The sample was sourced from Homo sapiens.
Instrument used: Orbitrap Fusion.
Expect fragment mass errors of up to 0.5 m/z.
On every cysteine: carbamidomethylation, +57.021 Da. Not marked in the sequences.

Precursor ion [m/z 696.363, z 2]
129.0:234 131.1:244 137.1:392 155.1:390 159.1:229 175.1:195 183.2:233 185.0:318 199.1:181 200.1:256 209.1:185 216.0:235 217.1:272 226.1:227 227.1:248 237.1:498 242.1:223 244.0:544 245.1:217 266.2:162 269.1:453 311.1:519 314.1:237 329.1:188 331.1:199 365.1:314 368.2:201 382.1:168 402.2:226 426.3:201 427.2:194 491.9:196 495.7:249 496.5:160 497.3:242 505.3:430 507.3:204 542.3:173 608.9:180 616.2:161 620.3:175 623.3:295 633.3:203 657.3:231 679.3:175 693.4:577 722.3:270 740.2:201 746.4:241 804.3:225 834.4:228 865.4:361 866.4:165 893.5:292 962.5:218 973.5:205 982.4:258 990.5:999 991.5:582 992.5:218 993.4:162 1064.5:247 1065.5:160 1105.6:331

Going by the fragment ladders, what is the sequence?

The precursor at m/z 696.363, charge 2+, has a neutral mass of 1390.711 Da.

y ladder from the C-terminus, baseline water + proton = 19.018:
y? 155.1: +136.1 = an unresolved gap
y? 269.1: +114.0 = N
y? 368.2: +99.1 = V
y? 505.3: +137.1 = H
y? 633.3: +128.0 = K/Q
y? 746.4: +113.1 = L/I
y? 893.5: +147.1 = F
y? 990.5: +97.0 = P
y? 1105.6: +115.1 = D
Taking the last y ion from MH+ leaves 286.1 = an unresolved gap

b ladder from the N-terminus, baseline proton = 1.007:
b2 159.1: +158.1 = a gap, perhaps A + S, or G + T
b4 402.2: +243.1 = a gap, perhaps D + K/Q, or E + N, or G + W, or R + S

Between the cleavages of b 159.1 and y 1105.6, by the precursor mass: 128.0 = K/Q

So far the sequence reads <gap 158.1>(K/Q)DPFL(K/Q)HVN<gap 136.1>, with masses in place of the unread parts. I and L are not distinguished.

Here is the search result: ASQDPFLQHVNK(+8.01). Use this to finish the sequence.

AS accounts for the 158.1 gap (calc. 158.069).
K(+8.01) accounts for the 136.1 gap (calc. 136.109).
The peptide's calculated mass is 1390.708 Da.

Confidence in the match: 99%
Explained peaks: a(2) = 131.1; y(1)-H2O = 137.1; y(1) = 155.1; b(2) = 159.1; y(2) = 269.1; y(3) = 368.2; b(4) = 402.2; y(8)^2 = 495.7; y(4) = 505.3; y(5) = 633.3; y(6) = 746.4; y(7) = 893.5; y(8)-NH3 = 973.5; y(8) = 990.5; y(8) iso1 = 991.5; y(9) = 1105.6